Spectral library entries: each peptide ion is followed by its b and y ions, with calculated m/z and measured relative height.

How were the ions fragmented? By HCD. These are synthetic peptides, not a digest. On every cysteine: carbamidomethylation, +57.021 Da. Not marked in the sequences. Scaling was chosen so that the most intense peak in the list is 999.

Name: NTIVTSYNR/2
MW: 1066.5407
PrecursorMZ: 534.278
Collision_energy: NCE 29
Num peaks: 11
175.119 20 y1
216.098 320 b2
289.162 20 y2
329.182 170 b3
428.250 30 b4
452.225 40 y3
539.257 140 y4
640.305 649 y5
739.373 999 y6
852.457 480 y7
953.505 10 y8

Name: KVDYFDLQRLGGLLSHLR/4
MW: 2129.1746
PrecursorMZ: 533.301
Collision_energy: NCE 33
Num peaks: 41
175.119 170 y1
213.135 210 y3²⁺
228.171 70 b2
256.651 330 y4²⁺
288.203 230 y2
313.193 220 y5²⁺
343.198 90 b3
369.735 30 y6²⁺
398.245 30 y7²⁺
417.254 10 y11³⁺
425.262 360 y3
426.756 30 y8²⁺
454.949 270 y12³⁺
483.298 20 y9²⁺
493.291 20 y13³⁺
506.261 70 b4
512.294 999 y4
542.314 120 y14³⁺
561.349 90 y10²⁺
583.304 30 b9²⁺
596.669 110 y15³⁺
625.378 529 y5
635.011 120 y16³⁺
639.846 30 b10²⁺
653.329 20 b5
668.034 80 y17³⁺
668.356 100 b11²⁺
681.920 270 y12²⁺
696.867 380 b12²⁺
738.462 50 y6
739.434 799 y13²⁺
753.409 470 b13²⁺
768.356 130 b6
795.484 30 y7
809.951 70 b14²⁺
812.968 549 y14²⁺
852.505 50 y8
853.467 60 b15²⁺
894.499 140 y15²⁺
952.013 160 y16²⁺
965.589 10 y9

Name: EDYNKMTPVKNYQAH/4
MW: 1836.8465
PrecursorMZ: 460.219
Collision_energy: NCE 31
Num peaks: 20
156.077 789 y1
227.114 190 y2
245.077 40 b2
316.643 50 y5²⁺
319.503 280 y8³⁺
355.172 70 y3
380.690 210 y6²⁺
430.225 130 y7²⁺
439.564 20 y11³⁺
477.578 60 y12³⁺
478.751 999 y8²⁺
518.236 110 y4
529.275 180 y9²⁺
531.933 60 y13³⁺
594.795 30 y10²⁺
632.279 440 y5
658.843 20 y11²⁺
760.374 350 y6
859.442 90 y7
956.495 30 y8

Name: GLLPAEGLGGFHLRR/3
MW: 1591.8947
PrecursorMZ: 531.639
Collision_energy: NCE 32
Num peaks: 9
171.113 70 b2
175.119 30 y1
284.197 30 b3
421.741 20 y7²⁺
506.794 90 y9²⁺
571.315 140 y10²⁺
606.833 200 y11²⁺
655.360 999 y12²⁺
711.902 90 y13²⁺

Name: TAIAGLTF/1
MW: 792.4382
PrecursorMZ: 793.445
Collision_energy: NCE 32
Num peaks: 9
166.086 220 y1
173.092 490 b2
267.134 759 y2
286.176 789 b3
357.213 210 b4
414.235 999 b5
527.319 230 b6
621.361 60 y6
628.366 120 b7

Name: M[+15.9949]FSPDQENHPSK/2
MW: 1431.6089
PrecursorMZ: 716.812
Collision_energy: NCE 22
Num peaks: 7
295.111 666 b2
331.198 500 y3
382.143 500 b3
569.760 333 y10²⁺
1051.480 999 y9
1102.426 333 b9
1138.512 333 y10

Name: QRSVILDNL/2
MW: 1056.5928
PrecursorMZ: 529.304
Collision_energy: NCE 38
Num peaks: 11
132.102 100 y1
246.145 90 y2
285.167 80 b2
292.679 20 b5²⁺
361.172 10 y3
372.199 80 b3
471.267 549 b4
584.352 999 b5
697.436 210 b6
812.462 659 b7
926.505 110 b8

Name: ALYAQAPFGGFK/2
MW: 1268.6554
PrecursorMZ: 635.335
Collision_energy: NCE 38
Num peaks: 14
147.113 80 y1
185.128 260 b2
294.181 80 y2
326.676 40 y6²⁺
348.192 180 b3
351.203 120 y3
408.224 400 y4
419.229 40 b4
555.293 170 y5
652.345 999 y6
723.382 400 y7
851.441 70 y8
922.478 180 y9
1085.542 70 y10

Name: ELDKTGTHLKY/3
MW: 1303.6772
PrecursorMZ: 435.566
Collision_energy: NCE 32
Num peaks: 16
182.081 999 y1
243.134 60 b2
280.663 500 y4²⁺
310.176 879 y2
331.187 100 y5²⁺
359.698 100 y6²⁺
410.222 440 y7²⁺
423.260 420 y3
474.269 340 y8²⁺
531.783 519 y9²⁺
560.319 320 y4
562.309 719 b10²⁺
588.325 90 y10²⁺
661.367 60 y5
718.388 320 y6
819.436 679 y7

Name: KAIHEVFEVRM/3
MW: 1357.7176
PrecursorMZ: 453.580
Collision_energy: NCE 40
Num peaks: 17
150.058 52 y1
200.139 39 b2
225.645 182 b4²⁺
290.166 143 b5²⁺
306.159 156 y2
313.223 104 b3
339.700 26 b6²⁺
405.228 986 y3
450.282 480 b4
523.758 195 y8²⁺
534.270 610 y4
579.325 182 b5
678.393 26 b6
681.339 999 y5
780.407 441 y6
909.450 324 y7
1046.509 65 y8

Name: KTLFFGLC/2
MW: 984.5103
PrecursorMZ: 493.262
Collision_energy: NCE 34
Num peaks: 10
179.048 999 y1
230.150 30 b2
292.133 90 y2
343.234 30 b3
349.154 30 y3
490.302 50 b4
496.222 40 y4
637.371 20 b5
694.392 110 b6
807.476 90 b7